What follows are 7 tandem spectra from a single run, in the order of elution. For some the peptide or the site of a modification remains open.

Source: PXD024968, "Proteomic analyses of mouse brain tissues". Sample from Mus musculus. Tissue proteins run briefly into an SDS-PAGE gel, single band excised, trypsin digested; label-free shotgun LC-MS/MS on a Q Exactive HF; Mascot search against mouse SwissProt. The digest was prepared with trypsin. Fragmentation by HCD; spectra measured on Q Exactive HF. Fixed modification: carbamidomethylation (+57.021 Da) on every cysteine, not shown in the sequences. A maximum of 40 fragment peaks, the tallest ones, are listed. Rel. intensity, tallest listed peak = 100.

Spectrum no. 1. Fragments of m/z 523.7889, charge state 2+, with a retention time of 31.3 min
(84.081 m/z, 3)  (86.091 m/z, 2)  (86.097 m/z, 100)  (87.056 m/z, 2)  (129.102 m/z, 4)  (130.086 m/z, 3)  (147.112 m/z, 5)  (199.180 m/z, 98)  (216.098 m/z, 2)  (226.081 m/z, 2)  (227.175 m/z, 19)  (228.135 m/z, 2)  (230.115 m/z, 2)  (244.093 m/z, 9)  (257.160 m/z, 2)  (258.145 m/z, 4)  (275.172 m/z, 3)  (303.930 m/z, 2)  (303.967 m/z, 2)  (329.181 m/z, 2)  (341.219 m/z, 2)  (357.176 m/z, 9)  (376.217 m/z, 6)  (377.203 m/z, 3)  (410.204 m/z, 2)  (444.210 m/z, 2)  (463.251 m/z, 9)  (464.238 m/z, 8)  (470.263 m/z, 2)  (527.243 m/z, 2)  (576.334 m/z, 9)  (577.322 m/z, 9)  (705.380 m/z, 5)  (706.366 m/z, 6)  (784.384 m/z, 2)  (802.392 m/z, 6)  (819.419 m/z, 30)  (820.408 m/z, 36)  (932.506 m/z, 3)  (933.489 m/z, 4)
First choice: LIN(deam)ELSTQK (0.30); alternatively LINELSTQK via the M+1 peak (0.15); alternatively LINELSTQ(deam)K (0.10)
Peak assignments for the first candidate: 84.081 is Imm-K-NH3; 86.097 is Imm-L/I; 129.102 is y1-H2O; 130.086 is y1-NH3; 147.112 is y1; 199.180 is a2; 227.175 is b2; 230.115 is int. TQ; 257.160 is y2-H2O; 258.145 is y2-NH3; 275.172 is y2; 376.217 is y3; 463.251 is y4; 576.334 is y5; 705.380 is y6; 802.392 is y7-H2O; 820.408 is y7; 933.489 is y8

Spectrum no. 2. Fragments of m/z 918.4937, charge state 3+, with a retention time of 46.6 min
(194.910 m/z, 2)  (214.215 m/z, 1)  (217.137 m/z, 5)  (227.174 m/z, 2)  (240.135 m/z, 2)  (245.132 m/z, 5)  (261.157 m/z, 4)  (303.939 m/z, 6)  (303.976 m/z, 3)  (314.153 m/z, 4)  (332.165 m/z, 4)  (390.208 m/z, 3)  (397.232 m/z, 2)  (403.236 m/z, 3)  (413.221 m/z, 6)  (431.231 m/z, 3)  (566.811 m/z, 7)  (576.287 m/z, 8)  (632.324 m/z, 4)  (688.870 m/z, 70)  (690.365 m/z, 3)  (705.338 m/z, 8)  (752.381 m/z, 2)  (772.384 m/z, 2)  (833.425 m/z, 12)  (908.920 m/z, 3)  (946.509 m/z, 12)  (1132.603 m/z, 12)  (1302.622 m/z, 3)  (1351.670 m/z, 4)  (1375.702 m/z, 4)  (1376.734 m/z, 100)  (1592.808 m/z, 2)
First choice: unidentified

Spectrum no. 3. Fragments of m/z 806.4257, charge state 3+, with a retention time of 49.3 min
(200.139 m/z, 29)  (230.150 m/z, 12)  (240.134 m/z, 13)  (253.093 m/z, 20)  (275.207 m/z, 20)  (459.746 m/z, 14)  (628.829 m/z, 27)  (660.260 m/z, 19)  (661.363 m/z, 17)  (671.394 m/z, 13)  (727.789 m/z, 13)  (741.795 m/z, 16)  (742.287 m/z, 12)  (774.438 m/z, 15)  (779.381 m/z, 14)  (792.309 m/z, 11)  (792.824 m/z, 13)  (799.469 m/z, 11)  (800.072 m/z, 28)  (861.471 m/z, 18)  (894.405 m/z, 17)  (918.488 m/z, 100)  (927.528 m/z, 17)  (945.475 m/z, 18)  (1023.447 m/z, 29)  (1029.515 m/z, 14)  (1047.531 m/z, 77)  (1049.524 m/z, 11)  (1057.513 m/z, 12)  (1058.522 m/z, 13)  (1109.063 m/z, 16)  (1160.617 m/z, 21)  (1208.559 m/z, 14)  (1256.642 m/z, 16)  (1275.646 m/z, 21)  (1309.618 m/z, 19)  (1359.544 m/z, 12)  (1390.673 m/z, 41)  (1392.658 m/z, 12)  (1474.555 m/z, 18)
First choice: unassigned

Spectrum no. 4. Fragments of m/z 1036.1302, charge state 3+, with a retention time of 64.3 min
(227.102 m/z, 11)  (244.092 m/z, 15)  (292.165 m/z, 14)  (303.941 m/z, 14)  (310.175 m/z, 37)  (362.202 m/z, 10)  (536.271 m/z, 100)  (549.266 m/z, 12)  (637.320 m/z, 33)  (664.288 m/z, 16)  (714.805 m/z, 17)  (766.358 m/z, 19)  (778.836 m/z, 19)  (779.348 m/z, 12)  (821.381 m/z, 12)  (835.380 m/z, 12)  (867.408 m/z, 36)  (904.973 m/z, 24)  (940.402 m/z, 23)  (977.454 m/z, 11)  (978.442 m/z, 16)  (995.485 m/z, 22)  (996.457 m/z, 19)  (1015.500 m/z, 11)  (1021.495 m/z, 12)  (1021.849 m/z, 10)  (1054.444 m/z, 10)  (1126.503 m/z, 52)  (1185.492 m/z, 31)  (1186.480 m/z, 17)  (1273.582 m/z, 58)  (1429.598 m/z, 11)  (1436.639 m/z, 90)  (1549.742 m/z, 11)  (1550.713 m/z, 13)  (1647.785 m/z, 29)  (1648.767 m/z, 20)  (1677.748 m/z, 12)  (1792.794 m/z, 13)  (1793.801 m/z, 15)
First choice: KYQEDFENMKDQIYFMQTETPEYK via the M+1 peak (0.90)
Chemical formula: C139H201N31O46S2
Backbone bonds with an ion: 17 of 23
Peak assignments: 227.102 is int. PE; 244.092 is int. EN; 292.165 is b2; 310.175 is y2; 536.271 is y4; 549.266 is b4; 637.320 is y5; 664.288 is b5; 714.805 is b11(2+); 766.358 is y6; 778.836 is b12(2+); 835.380 is b13(2+); 867.408 is y7; 940.402 is b7; 977.454 is y8-H2O; 978.442 is y8-NH3; 1054.444 is b8; 1126.503 is y9; 1185.492 is b9; 1273.582 is y10; 1436.639 is y11; 1549.742 is y12; 1792.794 is y14; 1793.801 is y14 13C

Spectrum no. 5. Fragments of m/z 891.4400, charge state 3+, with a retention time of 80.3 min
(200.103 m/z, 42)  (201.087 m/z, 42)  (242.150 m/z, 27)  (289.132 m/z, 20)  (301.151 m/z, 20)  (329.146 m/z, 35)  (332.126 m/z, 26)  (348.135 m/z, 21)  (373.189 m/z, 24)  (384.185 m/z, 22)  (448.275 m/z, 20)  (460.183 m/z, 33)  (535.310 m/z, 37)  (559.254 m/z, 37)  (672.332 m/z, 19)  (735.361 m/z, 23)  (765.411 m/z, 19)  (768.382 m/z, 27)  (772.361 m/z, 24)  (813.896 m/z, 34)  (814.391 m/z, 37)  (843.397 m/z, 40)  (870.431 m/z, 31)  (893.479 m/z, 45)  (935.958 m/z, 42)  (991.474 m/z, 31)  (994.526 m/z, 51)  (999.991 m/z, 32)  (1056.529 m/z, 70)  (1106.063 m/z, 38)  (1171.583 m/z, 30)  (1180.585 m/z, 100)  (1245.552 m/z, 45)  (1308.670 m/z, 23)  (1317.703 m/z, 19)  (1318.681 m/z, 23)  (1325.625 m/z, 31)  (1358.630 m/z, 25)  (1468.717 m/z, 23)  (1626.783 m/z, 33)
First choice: GAAEMVLQMISACKGETGAMVSSTLK via the M+2 peak (0.99)
Chemical formula: C110H192N30O38S4
Backbone bonds with an ion: 16 of 25
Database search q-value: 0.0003
Source protein: Ryanodine receptor 1 (Ryr1, E9PZQ0)
Taxon: Mus musculus
Peak assignments: 200.103 is b3; 201.087 is int. AE; 242.150 is int. LQ; 289.132 is int. CK; 301.151 is a4; 329.146 is b4; 332.126 is int. AEM; 373.189 is int. LQM; 448.275 is y4; 460.183 is b5; 535.310 is y5; 559.254 is b6; 672.332 is b7; 765.411 is y7; 813.896 is y16(2+); 814.391 is y16(2+) 13C; 870.431 is y17(2+); 893.479 is y9; 935.958 is y18(2+); 991.474 is y19-NH3(2+); 994.526 is y10; 999.991 is y19(2+); 1056.529 is y20(2+); 1106.063 is y21(2+); 1171.583 is y22(2+); 1180.585 is y12; 1308.670 is y13; 1468.717 is y14; 1626.783 is y16

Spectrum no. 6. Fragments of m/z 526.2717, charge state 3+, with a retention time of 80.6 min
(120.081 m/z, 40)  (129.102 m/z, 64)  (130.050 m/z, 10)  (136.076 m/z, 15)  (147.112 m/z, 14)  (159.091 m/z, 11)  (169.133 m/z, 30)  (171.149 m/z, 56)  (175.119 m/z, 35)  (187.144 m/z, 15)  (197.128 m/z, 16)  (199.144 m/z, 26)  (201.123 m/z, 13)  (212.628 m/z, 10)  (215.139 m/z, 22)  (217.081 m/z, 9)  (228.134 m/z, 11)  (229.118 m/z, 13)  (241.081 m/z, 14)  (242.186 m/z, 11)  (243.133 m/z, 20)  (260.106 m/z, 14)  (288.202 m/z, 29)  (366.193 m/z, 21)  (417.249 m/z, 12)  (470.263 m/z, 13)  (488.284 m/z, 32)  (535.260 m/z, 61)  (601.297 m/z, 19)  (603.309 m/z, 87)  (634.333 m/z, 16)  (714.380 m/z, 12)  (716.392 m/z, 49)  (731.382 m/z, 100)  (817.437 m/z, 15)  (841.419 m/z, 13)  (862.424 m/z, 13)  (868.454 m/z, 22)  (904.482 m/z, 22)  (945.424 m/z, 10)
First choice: LEVQMLMPVSWSR via the M+1 peak (0.99)
Chemical formula: C70H114N18O19S2
Backbone bonds with an ion: 8 of 12
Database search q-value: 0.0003
Source protein: Ryanodine receptor 1 (Ryr1, E9PZQ0)
Taxon: Mus musculus
Peak assignments: 159.091 is Imm-W; 175.119 is y1; 215.139 is a2; 243.133 is b2; 366.193 is y6(2+); 470.263 is b4; 535.260 is y4; 601.297 is b5; 634.333 is y5; 714.380 is b6; 731.382 is y6; 862.424 is y7

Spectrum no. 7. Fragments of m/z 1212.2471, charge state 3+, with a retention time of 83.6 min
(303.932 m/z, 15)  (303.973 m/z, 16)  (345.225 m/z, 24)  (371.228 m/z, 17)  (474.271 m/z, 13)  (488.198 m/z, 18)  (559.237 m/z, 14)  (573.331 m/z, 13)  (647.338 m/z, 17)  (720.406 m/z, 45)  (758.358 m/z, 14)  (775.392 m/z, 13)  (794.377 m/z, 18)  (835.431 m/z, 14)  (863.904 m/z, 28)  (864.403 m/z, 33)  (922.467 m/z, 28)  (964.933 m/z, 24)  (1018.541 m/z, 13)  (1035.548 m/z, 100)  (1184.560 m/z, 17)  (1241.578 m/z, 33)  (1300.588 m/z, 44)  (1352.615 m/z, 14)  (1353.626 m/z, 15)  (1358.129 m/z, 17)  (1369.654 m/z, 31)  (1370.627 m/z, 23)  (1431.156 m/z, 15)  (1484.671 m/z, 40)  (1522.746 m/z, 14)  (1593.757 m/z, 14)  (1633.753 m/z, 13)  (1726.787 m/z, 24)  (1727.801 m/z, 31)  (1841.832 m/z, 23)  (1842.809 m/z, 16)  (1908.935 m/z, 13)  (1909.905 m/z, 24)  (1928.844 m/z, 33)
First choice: KIEFEQFLPMMQAISN(deam)NKDQGGYEDFVEGLR (0.90); alternatively KIEFEQFLPMMQAISNN(deam)KDQGGYEDFVEGLR (0.05)
Localization is not certain.
Chemical formula: C161H244N40O52S2
Backbone bonds with an ion: 19 of 30
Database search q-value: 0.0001
Source protein: Myosin light chain 1/3, skeletal muscle isoform (Myl1, P05977)
Taxon: Mus musculus
Peak assignments for the first candidate: 345.225 is y3; 371.228 is b3; 474.271 is y4; 488.198 is int. PMMQ; 559.237 is int. PMMQA; 573.331 is y5; 647.338 is b5; 720.406 is y6; 775.392 is b6; 835.431 is y7; 863.904 is y15(2+); 864.403 is y15(2+) 13C; 922.467 is b7; 964.933 is y17(2+); 1035.548 is b8; 1184.560 is y10; 1241.578 is y11; 1300.588 is y23(2+); 1352.615 is y12-NH3; 1353.626 is y12-NH3 13C; 1369.654 is y12; 1484.671 is y13; 1522.746 is b12; 1593.757 is b13; 1726.787 is y15; 1727.801 is y15 13C; 1841.832 is y16; 1908.935 is b16; 1928.844 is y17